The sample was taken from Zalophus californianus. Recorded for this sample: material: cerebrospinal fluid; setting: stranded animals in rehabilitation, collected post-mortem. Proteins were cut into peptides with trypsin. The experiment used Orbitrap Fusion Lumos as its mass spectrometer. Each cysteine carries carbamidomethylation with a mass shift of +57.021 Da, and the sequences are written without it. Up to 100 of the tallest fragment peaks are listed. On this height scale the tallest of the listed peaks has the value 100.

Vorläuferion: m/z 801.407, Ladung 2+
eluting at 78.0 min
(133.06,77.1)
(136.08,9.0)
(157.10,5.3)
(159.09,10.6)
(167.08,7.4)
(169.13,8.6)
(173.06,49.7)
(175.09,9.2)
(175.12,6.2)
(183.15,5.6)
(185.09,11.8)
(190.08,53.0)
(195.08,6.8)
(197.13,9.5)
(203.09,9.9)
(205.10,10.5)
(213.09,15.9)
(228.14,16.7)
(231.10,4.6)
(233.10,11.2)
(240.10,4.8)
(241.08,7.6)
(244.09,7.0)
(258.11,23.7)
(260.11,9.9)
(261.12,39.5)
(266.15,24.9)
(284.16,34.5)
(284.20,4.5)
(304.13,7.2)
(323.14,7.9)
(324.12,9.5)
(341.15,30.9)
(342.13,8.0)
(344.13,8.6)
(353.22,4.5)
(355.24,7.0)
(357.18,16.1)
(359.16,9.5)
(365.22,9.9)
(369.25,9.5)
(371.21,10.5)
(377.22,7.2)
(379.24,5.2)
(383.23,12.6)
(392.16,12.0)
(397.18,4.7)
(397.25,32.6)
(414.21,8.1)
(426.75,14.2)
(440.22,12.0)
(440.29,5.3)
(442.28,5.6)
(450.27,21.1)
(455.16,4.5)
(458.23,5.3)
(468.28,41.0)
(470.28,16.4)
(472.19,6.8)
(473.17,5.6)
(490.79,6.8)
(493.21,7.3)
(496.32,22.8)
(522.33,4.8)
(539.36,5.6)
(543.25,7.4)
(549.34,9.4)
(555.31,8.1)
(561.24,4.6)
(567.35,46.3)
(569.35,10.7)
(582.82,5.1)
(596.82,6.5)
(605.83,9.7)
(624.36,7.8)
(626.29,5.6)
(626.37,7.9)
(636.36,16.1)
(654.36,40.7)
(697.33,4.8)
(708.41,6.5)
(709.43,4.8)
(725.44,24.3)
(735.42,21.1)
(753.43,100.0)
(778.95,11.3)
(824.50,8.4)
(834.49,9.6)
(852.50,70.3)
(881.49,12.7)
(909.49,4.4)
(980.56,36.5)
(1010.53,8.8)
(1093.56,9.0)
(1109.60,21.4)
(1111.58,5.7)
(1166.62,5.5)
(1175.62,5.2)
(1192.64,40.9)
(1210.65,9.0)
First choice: VPSVLAWVQETMAGN
Confidence in the match: secure, 98%
Mods: none; Chemical formula: C71H112N18O22S; Bond coverage: 13 of 14; Precursor neutral mass: 1600.799 Da; Order not fixed by the main ion series: V1-P2
Annotation: 133.06 is y1 | 190.08 is y2 | 261.12 is y3 | 392.16 is y4 | 493.21 is y5 | 197.13 is b2 | 284.16 is b3 | 383.23 is b4 | 496.32 is b5 | 567.35 is b6 | 753.43 is b7 | 852.50 is b8 | 980.56 is b9 | 1109.60 is b10 | 1210.65 is b11 | 173.06 is y2-NH3 | 244.09 is y3-NH3 | 266.15 is b3-H2O | 365.22 is b4-H2O | 549.34 is b6-H2O | 735.42 is b7-H2O | 834.49 is b8-H2O | 1192.64 is b11-H2O | 169.13 is a2 | 355.24 is a4 | 539.36 is a6 | 725.44 is a7 | 157.10 is int PS-CO | 167.08 is int PS-H2O | 175.09 is int MA-CO | 185.09 is int PS | 203.09 is int MA | 205.10 is int TM-CO | 213.09 is int ET-H2O | 228.14 is int VQ | 231.10 is int ET | 233.10 is int TM | 240.10 is int QE-H2O | 258.11 is int QE | 260.11 is int MAG | 284.20 is int VLA | 304.13 is int TMA | 341.15 is int QET-H2O | 359.16 is int QET | 371.21 is int LAW | 397.25 is int PSVL | 414.21 is int WVQ | 458.23 is int VQET | 468.28 is int PSVLA | 470.28 is int VLAW | 654.36 is int PSVLAW | 159.09 is immonium W